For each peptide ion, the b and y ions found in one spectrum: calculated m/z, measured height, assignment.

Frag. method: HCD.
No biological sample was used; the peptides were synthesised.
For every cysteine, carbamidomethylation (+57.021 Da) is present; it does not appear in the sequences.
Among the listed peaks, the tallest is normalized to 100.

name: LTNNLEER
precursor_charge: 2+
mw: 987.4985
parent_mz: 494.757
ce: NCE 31
mz: [175.119, 215.139, 304.162, 387.691, 433.204, 438.215, 443.225, 546.288, 556.309, 660.331, 774.374, 875.422]
abundance: [8, 23, 16, 3, 26, 7, 2, 18, 2, 26, 100, 46]
ion: ["y1+", "b2+", "y2+", "y6++", "y3+", "y7++", "b4+", "y4+", "b5+", "y5+", "y6+", "y7+"]

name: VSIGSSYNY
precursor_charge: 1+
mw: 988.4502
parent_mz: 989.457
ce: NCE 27
mz: [182.081, 187.108, 296.124, 300.192, 357.213, 444.245, 459.187, 531.277, 546.219, 633.251, 690.273, 694.341, 803.357, 808.384, 890.389]
abundance: [4, 16, 100, 4, 37, 20, 40, 23, 23, 16, 38, 23, 63, 36, 12]
ion: ["y1+", "b2+", "y2+", "b3+", "b4+", "b5+", "y3+", "b6+", "y4+", "y5+", "y6+", "b7+", "y7+", "b8+", "y8+"]

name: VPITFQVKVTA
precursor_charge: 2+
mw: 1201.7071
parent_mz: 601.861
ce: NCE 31
mz: [191.103, 197.128, 290.171, 310.213, 411.260, 418.266, 457.279, 506.813, 517.334, 552.327, 557.337, 558.329, 645.393, 686.387, 785.456, 792.461, 893.509, 913.551, 1006.593, 1012.619, 1103.646]
abundance: [46, 65, 9, 17, 14, 33, 30, 11, 21, 100, 7, 4, 17, 55, 31, 33, 79, 37, 30, 15, 19]
ion: ["y2+", "b2+", "y3+", "b3+", "b4+", "y4+", "b8++", "b9++", "y5+", "y10++", "b10++", "b5+", "y6+", "b6+", "b7+", "y7+", "y8+", "b8+", "y9+", "b9+", "y10+"]

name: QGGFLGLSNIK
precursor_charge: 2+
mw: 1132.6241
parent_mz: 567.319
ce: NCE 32
mz: [147.113, 186.087, 243.109, 260.197, 372.734, 374.240, 390.177, 461.272, 574.356, 631.377, 744.461, 891.530, 948.551, 1005.573]
abundance: [13, 8, 7, 8, 2, 8, 4, 28, 12, 100, 33, 4, 10, 9]
ion: ["y1+", "b2+", "b3+", "y2+", "y7++", "y3+", "b4+", "y4+", "y5+", "y6+", "y7+", "y8+", "y9+", "y10+"]